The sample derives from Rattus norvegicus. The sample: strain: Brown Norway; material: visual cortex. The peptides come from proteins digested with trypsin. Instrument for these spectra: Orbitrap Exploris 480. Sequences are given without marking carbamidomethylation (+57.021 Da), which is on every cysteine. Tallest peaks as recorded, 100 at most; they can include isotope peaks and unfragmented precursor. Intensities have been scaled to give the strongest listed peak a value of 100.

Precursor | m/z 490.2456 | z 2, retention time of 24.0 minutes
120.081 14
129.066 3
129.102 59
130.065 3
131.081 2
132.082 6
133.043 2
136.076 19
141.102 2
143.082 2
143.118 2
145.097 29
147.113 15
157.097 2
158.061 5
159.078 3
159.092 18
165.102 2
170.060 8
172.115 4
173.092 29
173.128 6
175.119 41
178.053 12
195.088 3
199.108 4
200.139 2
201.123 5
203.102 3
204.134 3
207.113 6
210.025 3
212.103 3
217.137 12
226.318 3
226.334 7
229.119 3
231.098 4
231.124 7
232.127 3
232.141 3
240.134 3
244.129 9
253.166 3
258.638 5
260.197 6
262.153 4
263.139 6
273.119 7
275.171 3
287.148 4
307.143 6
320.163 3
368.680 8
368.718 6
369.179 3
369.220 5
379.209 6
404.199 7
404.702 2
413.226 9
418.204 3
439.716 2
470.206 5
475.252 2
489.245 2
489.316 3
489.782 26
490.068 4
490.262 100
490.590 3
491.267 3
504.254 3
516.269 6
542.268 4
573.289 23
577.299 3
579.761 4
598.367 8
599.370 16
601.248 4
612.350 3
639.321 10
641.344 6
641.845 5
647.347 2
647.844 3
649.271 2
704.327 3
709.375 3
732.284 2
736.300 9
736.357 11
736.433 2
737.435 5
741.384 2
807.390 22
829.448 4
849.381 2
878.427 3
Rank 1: TAAYGHFGR, 80% or TAAM[Oxidation]SNLQK, 15%
Different peptides fit this precursor.
Observed mass: 978.477 Da
Peak labels for the first candidate: 175.119 y1 | 232.141 y2 | 379.209 y3 | 516.269 y4 | 258.638 y4 2+ | 573.289 y5 | 287.148 y5 2+ | 736.357 y6 | 368.680 y6 2+ | 807.390 y7 | 404.199 y7 2+ | 878.427 y8 | 439.716 y8 2+ | 173.092 b2 | 244.129 b3 | 145.097 a2 | 120.081 immonium F | 136.076 immonium Y | 369.179 y6 2+ iso1 | 404.702 y7 2+ iso1
Likely interfering peptide: WKRPFNPEHTR [z=3] - 413.226 y3 | 542.268 y4 | 639.321 y5 | 829.448 b6